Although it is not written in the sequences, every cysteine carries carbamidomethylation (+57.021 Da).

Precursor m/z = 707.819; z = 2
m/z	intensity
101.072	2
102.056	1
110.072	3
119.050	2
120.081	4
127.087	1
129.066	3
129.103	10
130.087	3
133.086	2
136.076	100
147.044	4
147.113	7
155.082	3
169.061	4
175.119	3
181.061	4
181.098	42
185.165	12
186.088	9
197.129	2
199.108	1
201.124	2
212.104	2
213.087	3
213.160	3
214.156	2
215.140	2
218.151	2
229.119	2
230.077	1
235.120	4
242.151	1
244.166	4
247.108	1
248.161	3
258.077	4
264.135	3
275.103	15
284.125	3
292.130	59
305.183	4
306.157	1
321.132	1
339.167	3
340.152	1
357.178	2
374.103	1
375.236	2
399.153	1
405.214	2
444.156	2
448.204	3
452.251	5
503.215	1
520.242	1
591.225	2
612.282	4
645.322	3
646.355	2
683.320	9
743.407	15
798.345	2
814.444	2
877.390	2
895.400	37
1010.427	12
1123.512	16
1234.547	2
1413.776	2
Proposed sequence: unidentified
Observed mass: 1413.623 Da

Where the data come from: Sampled organism(s): Mus musculus. Protein cleavage by trypsin. For these measurements the instrument was Q Exactive HF. Charge deconvolution was applied to those fragments whose charge was readable.